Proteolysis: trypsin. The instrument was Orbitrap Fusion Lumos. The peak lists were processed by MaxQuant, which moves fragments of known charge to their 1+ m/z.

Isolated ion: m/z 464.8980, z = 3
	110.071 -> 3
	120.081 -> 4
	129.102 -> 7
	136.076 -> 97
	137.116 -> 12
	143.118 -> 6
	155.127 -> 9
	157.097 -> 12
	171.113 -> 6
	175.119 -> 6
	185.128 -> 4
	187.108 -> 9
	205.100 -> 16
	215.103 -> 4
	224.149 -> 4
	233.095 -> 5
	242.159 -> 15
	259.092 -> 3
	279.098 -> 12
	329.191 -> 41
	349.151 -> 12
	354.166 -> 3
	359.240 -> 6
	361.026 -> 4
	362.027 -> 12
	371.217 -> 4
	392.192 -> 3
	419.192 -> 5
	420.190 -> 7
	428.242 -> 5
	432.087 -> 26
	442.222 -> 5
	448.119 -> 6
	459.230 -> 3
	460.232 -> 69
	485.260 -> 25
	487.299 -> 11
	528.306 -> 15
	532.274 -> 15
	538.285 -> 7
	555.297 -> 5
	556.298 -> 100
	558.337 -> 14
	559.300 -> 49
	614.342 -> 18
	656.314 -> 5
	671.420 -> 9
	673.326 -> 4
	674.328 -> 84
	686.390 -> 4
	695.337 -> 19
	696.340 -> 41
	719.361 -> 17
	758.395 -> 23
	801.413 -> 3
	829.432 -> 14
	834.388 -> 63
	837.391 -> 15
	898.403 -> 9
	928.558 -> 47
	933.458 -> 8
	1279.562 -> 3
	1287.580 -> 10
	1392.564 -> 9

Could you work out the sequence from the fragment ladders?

Precursor: m/z 464.8980; charge: 3+; neutral mass: 1391.672 Da.

y ladder as read from the C-terminus, with water plus a proton (19.018) as the base:
y1 155.127: +136.109 = K(+8.01)
y2 242.159: +87.032 = S
y3 329.191: +87.032 = S
y4 460.232: +131.041 = M
y5 559.300: +99.068 = V
y6 674.328: +115.028 = D
y7 837.391: +163.063 = Y
How far from the last y ion to MH+? 555.29 = a stretch that the mass alone does not identify

Starting from a proton (1.007), the b series reads from the N-terminus:
b? 371.217: +370.210 = a stretch that the mass alone does not identify
b? 428.242: +57.025 = G
b? 485.260: +57.018 = G
b? 556.298: +71.038 = A
b? 719.361: +163.063 = Y
b? 834.388: +115.027 = D
b? 933.458: +99.070 = V

Combined: <gap 370.210>GGAYDVMSSK[Label:13C(6)15N(2)]. These steps give only the mass of each gap.

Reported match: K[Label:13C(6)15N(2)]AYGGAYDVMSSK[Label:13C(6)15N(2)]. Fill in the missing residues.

K[Label:13C(6)15N(2)]AY accounts for the 370.210 gap (calc. 370.210).
Calculated mass 1391.673 Da; observed 1391.672 Da.

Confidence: near certain
Fragment ions: {"imm Y": 136.08, "y1-H2O": 137.12, "y1": 155.13, "internal DV-CO": 187.11, "internal DV": 215.10, "y2-H2O": 224.15, "y2": 242.16, "internal YD": 279.10, "y3": 329.19, "internal AYGG": 349.15, "b3": 371.22, "b4": 428.24, "y4-H2O": 442.22, "y4": 460.23, "b5": 485.26, "a6": 528.31, "b6-H2O": 538.29, "b6": 556.30, "y5": 559.30, "y6-H2O": 656.31, "y6": 674.33, "b7": 719.36, "b8": 834.39, "y7": 837.39, "b9": 933.46}